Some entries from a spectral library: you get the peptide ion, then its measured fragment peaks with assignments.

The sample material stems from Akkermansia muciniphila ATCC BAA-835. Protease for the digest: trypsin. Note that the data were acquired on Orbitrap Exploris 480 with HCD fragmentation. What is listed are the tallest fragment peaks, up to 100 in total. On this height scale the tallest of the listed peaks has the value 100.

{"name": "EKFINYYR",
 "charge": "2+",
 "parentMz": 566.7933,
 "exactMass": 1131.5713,
 "mz": [102.0551, 120.0805, 129.1020, 136.0754, 139.0862, 175.1187, 195.1127, 222.1234, 223.1051, 231.1497, 233.1644, 240.1339, 258.1436, 261.1589, 304.1654, 321.1562, 338.1821, 353.2186, 359.2075, 369.1913, 375.2027, 387.2022, 405.2126, 417.2506, 472.2917, 484.2188, 493.7568, 500.2860, 501.2442, 502.2697, 507.7518, 518.2972, 538.2645, 549.2750, 557.7871, 597.3050, 598.2604, 615.2875, 626.2588, 711.3492, 728.3715, 739.3359, 858.4144, 875.4401, 885.4349],
 "abundance": [2, 5, 59, 2, 1, 8, 2, 8, 1, 1, 5, 36, 5, 2, 4, 3, 6, 1, 3, 7, 2, 14, 14, 1, 4, 2, 2, 4, 13, 11, 1, 2, 1, 2, 12, 1, 4, 50, 2, 1, 51, 2, 2, 100, 1],
 "ion": ["a1", "imm(F)", "", "imm(Y)", "", "y1", "", "", "", "", "internal FI-CO", "b2-H2O", "b2", "internal FI", "", "y2-NH3", "y2", "", "", "", "internal FIN", "b3-H2O", "b3", "", "", "y3-NH3", "y7-NH3²⁺", "b4-H2O", "y3", "y7²⁺", "", "b4", "internal FINY", "", "p-H2O²⁺", "", "y4-NH3", "y4", "", "y5-NH3", "y5", "", "y6-NH3", "y6", ""]}
Assignment confidence: very high

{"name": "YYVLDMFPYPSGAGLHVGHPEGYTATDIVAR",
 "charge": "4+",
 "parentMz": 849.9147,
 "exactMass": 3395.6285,
 "mz": [101.0710, 102.0547, 104.0527, 110.0712, 120.0807, 129.1022, 136.0755, 159.0918, 175.1189, 185.1642, 201.1243, 219.0801, 229.1199, 233.1285, 245.1295, 247.0748, 251.1212, 251.1512, 261.1235, 272.1720, 279.1154, 299.1388, 327.1339, 328.1873, 357.1575, 360.1583, 394.1416, 426.2015, 427.1985, 458.3092, 465.2492, 479.2340, 620.3163, 646.8298, 654.3137, 674.3790, 711.3776, 719.3868, 719.8832, 720.3884, 735.7064, 743.8756, 745.4258, 785.3462, 790.0630, 790.3973, 793.4103, 801.4149, 806.4429, 808.4265, 822.4156, 832.4257, 841.4574, 846.4691, 861.9293, 862.9490, 863.4791, 871.4385, 901.4733, 904.4576, 913.4667, 916.5020, 918.4755, 932.0064, 932.4414, 946.9860, 950.0147, 950.2693, 950.5159, 960.0231, 960.5252, 980.5210, 982.5073, 997.0295, 1005.5032, 1009.5527, 1010.5724, 1011.0205, 1024.5332, 1028.5699, 1036.5349, 1045.5717, 1054.5398, 1059.5353, 1066.5430, 1076.5299, 1094.0658, 1094.5493, 1103.0627, 1104.5380, 1123.6155, 1173.5863, 1184.5935, 1224.6080, 1233.1172, 1292.6462, 1307.1506, 1429.7065, 1486.7479, 1487.7258],
 "abundance": [4, 5, 8, 9, 17, 21, 47, 4, 7, 5, 8, 4, 8, 29, 4, 8, 4, 4, 14, 6, 4, 51, 58, 11, 4, 8, 5, 23, 4, 8, 4, 4, 4, 17, 6, 5, 6, 5, 6, 8, 52, 4, 4, 5, 8, 13, 8, 7, 17, 4, 19, 4, 6, 8, 7, 5, 4, 19, 4, 4, 11, 4, 4, 4, 5, 8, 8, 14, 12, 8, 14, 4, 5, 4, 4, 10, 8, 14, 4, 4, 4, 4, 13, 4, 10, 4, 5, 9, 100, 17, 6, 6, 14, 4, 50, 17, 6, 4, 7, 4],
 "ion": ["", "imm(E)", "imm(M)", "imm(H)", "imm(F)", "", "imm(Y)", "", "y1", "", "internal LD-CO", "internal DM-CO", "internal LD", "internal PY-CO", "internal FP", "internal DM", "internal MF-CO", "internal LH", "internal PY", "", "internal MF", "a2", "b2", "internal VLD", "", "internal LDM", "internal DMF", "b3", "", "y4", "", "", "", "y12²⁺", "b5", "y6", "", "", "", "", "y22³⁺", "y14²⁺", "y7", "b6", "y23³⁺", "y23³⁺ 13C", "y15²⁺", "", "", "", "y24³⁺", "", "", "y8", "y16²⁺", "", "", "y25³⁺", "", "", "", "", "y17²⁺", "", "", "y18²⁺", "", "", "", "", "", "", "y19²⁺", "", "", "", "", "y20²⁺", "", "", "", "", "y21²⁺", "", "y10", "", "y22-H2O²⁺", "y22-NH3²⁺", "y22²⁺", "", "", "", "y23²⁺", "y24-NH3²⁺", "y24²⁺", "y12", "", "y13", "y14", ""]}
Assignment confidence: very high

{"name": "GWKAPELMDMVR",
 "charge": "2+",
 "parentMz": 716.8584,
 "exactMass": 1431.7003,
 "mz": [101.0719, 102.0556, 110.0468, 110.0573, 110.0720, 120.0806, 129.1021, 132.0805, 136.0766, 141.0668, 155.1178, 159.0773, 159.0927, 175.1190, 182.1278, 187.0721, 197.1671, 200.1392, 201.1057, 212.1042, 213.0893, 215.1402, 216.1183, 228.1356, 233.1648, 243.1351, 244.1084, 244.1647, 284.1259, 296.1724, 298.1527, 314.1810, 326.1417, 329.1823, 334.1396, 352.2000, 369.2243, 372.2028, 383.1927, 400.2170, 405.2267, 414.2130, 415.2391, 425.2302, 428.3237, 430.2663, 439.2307, 443.2401, 456.3196, 493.2495, 495.7414, 496.2365, 520.2567, 531.2577, 538.2224, 555.3065, 586.2618, 595.3063, 630.3221, 644.3443, 651.3019, 656.3557, 668.4023, 673.3356, 679.8246, 690.3567, 737.3315, 749.4274, 757.3975, 764.3777, 779.4227, 789.4252, 790.4184, 839.3903, 842.3895, 879.4941, 888.4409, 893.4219, 894.4404, 902.5090, 903.5233, 919.5320, 929.3862, 973.4616, 976.4703, 985.4911, 990.4745, 993.5413, 1005.4885, 1028.4968, 1033.5485, 1042.5129, 1050.5498, 1061.5117, 1104.5879, 1106.6017, 1155.5996, 1189.6067, 1190.5890, 1358.6449],
 "abundance": [2, 1, 2, 3, 3, 11, 55, 3, 1, 1, 4, 3, 2, 6, 2, 3, 1, 2, 1, 2, 2, 2, 6, 2, 4, 2, 9, 3, 2, 1, 2, 2, 3, 4, 4, 2, 9, 4, 1, 2, 8, 2, 2, 12, 2, 2, 2, 32, 5, 2, 8, 2, 2, 2, 3, 4, 1, 7, 1, 2, 6, 4, 5, 2, 8, 26, 2, 1, 6, 7, 1, 8, 2, 3, 1, 3, 3, 4, 1, 7, 2, 1, 1, 2, 4, 9, 100, 8, 2, 1, 7, 21, 1, 44, 5, 1, 2, 7, 3, 2],
 "ion": ["", "imm(E)", "", "", "", "", "", "", "", "", "", "", "imm(W)", "y1", "", "", "", "internal KA", "", "", "", "internal EL-CO", "", "", "", "internal EL", "b2", "", "", "", "", "", "", "", "", "", "", "b3", "", "", "y3", "", "", "b4-H2O", "", "", "", "b4", "", "", "y8²⁺", "", "y4", "y9²⁺", "", "", "", "y10²⁺", "", "", "y5", "", "", "", "", "", "", "", "", "y6", "", "", "", "", "", "", "", "y7", "", "", "", "", "", "", "", "", "y8", "", "", "", "", "", "", "y9", "", "", "", "y10", "", ""]}
Assignment confidence: very high